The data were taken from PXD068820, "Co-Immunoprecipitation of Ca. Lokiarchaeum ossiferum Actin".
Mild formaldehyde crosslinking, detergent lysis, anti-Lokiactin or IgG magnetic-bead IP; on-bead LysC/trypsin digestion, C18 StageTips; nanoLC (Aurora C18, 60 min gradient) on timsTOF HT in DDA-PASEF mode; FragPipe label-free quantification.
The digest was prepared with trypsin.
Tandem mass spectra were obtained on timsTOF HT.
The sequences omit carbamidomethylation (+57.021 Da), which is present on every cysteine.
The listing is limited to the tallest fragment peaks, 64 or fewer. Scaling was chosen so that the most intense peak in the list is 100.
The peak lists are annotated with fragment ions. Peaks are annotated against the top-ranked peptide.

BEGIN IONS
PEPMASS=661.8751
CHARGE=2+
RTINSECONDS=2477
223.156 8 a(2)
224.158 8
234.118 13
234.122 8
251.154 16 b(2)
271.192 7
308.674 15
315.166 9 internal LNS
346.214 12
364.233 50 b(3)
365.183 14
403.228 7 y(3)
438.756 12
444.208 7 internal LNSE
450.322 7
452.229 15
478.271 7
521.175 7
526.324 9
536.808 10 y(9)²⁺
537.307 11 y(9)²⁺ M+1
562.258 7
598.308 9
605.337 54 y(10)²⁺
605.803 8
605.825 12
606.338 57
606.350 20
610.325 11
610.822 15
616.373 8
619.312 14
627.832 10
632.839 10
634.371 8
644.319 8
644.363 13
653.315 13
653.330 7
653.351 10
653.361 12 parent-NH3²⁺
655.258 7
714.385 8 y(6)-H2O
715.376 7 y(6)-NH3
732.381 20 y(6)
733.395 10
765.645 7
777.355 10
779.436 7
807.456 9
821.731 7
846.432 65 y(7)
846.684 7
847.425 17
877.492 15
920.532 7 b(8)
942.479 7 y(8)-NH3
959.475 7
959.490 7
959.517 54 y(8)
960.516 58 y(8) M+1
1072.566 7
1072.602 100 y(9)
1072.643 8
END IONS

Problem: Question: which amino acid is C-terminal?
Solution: That is arginine (R).

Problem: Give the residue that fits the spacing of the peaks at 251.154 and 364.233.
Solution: The gap is 113.079, which matches leucine or isoleucine (L/I), residue mass 113.084.

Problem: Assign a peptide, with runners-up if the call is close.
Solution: IHLLNSELIDR
Conf.: almost certain
Other candidates: none found

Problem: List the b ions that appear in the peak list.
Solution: b2, b3 and b8.

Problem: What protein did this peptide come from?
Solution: Uncharacterized protein (NEF87_002893, A0ABY6HTD0), residues 348 to 358.

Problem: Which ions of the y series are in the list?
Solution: y3, y6, y7, y8, y9 and y10.